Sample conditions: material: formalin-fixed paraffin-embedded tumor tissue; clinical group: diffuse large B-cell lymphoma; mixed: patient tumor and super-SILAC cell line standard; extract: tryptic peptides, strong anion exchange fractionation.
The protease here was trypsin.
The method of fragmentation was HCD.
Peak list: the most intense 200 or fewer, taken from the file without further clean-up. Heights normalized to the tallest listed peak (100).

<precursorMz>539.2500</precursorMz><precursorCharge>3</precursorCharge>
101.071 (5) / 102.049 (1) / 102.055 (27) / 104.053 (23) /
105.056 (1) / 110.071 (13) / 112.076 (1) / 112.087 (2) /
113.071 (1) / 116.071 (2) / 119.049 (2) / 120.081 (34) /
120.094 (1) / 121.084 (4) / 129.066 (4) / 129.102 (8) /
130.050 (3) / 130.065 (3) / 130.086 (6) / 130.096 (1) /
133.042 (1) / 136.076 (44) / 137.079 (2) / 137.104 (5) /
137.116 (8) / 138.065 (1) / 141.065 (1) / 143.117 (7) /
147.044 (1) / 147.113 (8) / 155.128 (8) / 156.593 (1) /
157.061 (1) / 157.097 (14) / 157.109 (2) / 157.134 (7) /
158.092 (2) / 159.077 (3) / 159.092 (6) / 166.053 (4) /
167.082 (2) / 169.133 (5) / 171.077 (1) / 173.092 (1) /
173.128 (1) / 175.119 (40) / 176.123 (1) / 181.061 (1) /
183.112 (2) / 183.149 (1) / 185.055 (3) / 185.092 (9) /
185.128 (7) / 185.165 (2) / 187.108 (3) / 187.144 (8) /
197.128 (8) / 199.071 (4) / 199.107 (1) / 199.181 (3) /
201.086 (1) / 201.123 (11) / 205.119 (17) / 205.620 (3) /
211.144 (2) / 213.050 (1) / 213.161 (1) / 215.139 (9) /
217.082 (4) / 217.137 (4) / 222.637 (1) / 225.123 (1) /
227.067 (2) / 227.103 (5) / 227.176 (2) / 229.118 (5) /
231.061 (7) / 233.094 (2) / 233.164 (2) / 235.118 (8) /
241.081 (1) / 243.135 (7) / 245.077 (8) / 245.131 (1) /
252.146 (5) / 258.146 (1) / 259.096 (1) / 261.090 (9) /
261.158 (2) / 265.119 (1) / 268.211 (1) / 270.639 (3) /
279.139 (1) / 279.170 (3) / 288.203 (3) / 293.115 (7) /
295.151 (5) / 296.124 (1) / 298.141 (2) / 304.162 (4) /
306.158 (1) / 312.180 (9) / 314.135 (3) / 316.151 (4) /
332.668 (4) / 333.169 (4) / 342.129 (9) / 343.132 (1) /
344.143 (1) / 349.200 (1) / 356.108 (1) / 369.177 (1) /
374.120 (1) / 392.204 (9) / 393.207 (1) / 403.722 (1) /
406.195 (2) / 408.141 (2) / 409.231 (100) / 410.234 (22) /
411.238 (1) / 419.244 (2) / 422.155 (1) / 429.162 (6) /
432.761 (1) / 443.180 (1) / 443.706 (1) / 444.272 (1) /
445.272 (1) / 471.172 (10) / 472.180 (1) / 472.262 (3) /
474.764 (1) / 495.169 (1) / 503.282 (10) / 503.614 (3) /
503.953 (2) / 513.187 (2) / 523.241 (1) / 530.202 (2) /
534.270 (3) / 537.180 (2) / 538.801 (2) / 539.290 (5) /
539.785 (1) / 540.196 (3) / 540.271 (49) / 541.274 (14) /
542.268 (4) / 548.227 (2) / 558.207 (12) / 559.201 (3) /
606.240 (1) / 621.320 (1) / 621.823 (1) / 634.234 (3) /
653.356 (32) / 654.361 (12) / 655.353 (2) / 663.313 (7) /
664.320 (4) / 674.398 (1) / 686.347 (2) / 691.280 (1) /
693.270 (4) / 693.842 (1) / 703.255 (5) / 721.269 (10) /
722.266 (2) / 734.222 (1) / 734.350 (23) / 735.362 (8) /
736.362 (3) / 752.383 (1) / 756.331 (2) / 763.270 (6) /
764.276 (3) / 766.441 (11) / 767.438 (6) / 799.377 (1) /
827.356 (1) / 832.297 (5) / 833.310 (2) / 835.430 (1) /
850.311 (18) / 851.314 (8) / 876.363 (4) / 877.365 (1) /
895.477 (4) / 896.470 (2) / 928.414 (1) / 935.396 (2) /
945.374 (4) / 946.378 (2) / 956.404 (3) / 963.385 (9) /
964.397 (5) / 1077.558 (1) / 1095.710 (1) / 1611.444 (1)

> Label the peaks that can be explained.
y3: 409.23
immonium Y: 136.08
y1: 175.12
y5: 653.36
immonium E: 102.06
immonium M: 104.05
y3 13C: 410.23
b7: 850.31
y3 2+: 205.12
a2: 157.10
immonium H: 110.07
b5: 558.21
y5 13C: 654.36
y6: 766.44
b6: 721.27
internal PEDE: 471.17
internal PED: 342.13
internal EL-CO: 215.14
y3-NH3: 392.20
b2: 185.09
y2: 312.18
b7 13C: 851.31
internal PH: 235.12
internal ED: 245.08
internal EL: 243.14
internal EY: 293.12
b4: 429.16
y6 13C: 767.44
internal PE: 227.10
y2-NH3: 295.15
b6-H2O: 703.26
b7-H2O: 832.30
y7: 895.48
internal ED-CO: 217.08
internal LM-CO: 217.14
a6: 693.27
y4 2+: 270.64
b3: 314.14
internal PEDEY: 634.23
y3 2+ 13C: 205.62
internal LL-CO: 199.18
b6 13C: 722.27
internal DEY: 408.14
internal ED-H2O: 227.07
internal EDEY: 537.18
y1-NH3: 158.09
immonium Y 13C: 137.08
internal LL: 227.18
y1-H2O: 157.11
immonium R-NH3: 112.09
internal YEL: 406.20
b2-H2O: 167.08
internal PE-CO: 199.11
y3-NH3 13C: 393.21
y4-NH3: 523.24
internal PED 13C: 343.13
y1 13C: 176.12
b3-H2O: 296.12
internal PEDE 13C: 472.18
internal EDE-H2O: 356.11
y2 2+: 156.59
internal EY-CO: 265.12
internal EYE: 422.16
immonium M 13C: 105.06
internal LM: 245.13
internal EDE: 374.12
y3 13C2: 411.24
internal EL-H2O: 225.12

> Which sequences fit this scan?
SPEDEYELLMPHR
Reliability: near certain, 98%
Other possibilities: none

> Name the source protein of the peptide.
Germinal center-associated signaling and motility protein (GCSAM, Q8N6F7), residues 143 to 155.

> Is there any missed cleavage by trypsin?
The peptide contains none.

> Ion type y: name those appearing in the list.
y1, y2, y3, y4, y5, y6 and y7.